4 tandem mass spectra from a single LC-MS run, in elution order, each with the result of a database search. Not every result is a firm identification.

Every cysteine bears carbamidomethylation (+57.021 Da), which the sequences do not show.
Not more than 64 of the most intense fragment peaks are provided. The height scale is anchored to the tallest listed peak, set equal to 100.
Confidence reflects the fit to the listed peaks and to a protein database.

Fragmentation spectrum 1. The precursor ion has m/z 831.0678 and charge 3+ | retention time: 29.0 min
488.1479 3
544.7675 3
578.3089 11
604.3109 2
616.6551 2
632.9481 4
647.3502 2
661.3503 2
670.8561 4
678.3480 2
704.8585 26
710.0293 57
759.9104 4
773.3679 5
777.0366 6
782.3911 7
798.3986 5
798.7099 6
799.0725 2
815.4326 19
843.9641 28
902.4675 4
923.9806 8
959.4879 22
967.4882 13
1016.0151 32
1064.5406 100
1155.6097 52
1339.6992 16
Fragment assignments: 647.3502 [y12(2+)]; 759.9104 [y14(2+)]; 843.9641 [y16(2+)]; 923.9806 [y17(2+)]; 967.4882 [y18(2+)]; 1016.0151 [y19(2+)]; 1064.5406 [y20(2+)]; 710.0293 [y20(3+)]
Suggested sequence: S[Phospho]PVPPSCPAPQPRPPPPPPPGER
Probability: 0.90
Mass error: -2.5 ppm
Order taken from the database: S1-V3, P8-A9, P10-Q11, P12-R23

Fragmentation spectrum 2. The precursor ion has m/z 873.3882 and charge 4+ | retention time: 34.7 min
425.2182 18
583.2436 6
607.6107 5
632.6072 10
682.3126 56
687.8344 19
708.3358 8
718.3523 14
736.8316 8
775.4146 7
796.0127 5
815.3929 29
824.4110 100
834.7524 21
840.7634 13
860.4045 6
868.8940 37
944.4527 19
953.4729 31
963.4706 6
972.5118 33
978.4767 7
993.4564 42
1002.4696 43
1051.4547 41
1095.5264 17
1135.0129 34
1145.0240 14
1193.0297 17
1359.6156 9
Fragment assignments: 972.5118 [y9]; 868.8940 [y15(2+)]; 1051.4547 [y18(2+)]; 1193.0297 [y21(2+)]; 583.2436 [b7]; 682.3126 [b8]; 978.4767 [b11]; 860.4045 [y15-17(2+)]; 1002.4696 [y18-98(2+)]; 425.2182 [int(PAQQ)]
Suggested sequence: GGQGDPAVPAQQPADPST[Phospho]PERQSS[Phospho]PSGSEQLVR
Probability: 0.35
Other possibilities: GGQGDPAVPAQQPADPST[Phospho]PERQS[Phospho]SPSGSEQLVR (0.10); GGQGDPAVPAQQPADPS[Phospho]TPERQSS[Phospho]PSGSEQLVR (0.10)
Positional isomers that this scan does not fully resolve.

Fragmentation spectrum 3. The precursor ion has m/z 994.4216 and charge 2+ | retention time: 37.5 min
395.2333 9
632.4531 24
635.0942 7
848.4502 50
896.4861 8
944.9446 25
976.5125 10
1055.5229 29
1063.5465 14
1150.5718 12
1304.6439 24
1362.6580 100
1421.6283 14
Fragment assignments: 395.2333 [y3]; 848.4502 [y7]; 976.5125 [y9]; 1063.5465 [y10]; 1150.5718 [y11]; 1304.6439 [y13]
Suggested sequence: SQDADS[Phospho]PGSSGAPENLTFK
Probability: 0.75
Other possibilities: S[Phospho]QDADSPGSSGAPENLTFK (0.15)
Positional isomers that this scan does not fully resolve.

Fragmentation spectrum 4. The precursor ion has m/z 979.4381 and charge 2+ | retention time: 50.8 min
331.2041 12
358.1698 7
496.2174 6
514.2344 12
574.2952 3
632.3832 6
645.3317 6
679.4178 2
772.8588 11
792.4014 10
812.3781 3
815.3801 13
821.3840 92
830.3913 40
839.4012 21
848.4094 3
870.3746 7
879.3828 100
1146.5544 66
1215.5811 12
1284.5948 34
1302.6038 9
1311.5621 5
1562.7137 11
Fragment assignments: 574.2952 [y5]; 792.4014 [y7]; 1146.5544 [y10]; 879.3828 [y15(2+)]; 645.3317 [b6]; 1302.6038 [y12-98]; 1562.7137 [y14-98]; 830.3913 [y15-98(2+)]; 870.3746 [y15-18(2+)]; 1215.5811 [b11-98]
Suggested sequence: LSPPYSS[Phospho]PQEFAQDVGR
Probability: 0.98
Mass error: -0.1 ppm
Order taken from the database: L1-S2, P3-S6, P8-E10, F11-A12, Q13-R17

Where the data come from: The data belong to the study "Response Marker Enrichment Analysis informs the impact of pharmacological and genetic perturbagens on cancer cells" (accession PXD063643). Source species: Homo sapiens. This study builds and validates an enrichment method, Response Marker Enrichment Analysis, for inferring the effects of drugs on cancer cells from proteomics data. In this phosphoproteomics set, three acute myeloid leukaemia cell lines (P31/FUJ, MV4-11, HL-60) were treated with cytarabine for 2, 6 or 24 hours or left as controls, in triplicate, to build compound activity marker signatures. Sample conditions: strain: MV4-11; material: acute myeloid leukaemia cell line cells; health: acute myeloid leukaemia; treatment: cytarabine; dose: 2 µM; time: 2 h; extract: phosphopeptide enrichment (TiO2). Proteins were proteolysed with trypsin. MS/MS acquired on Q Exactive.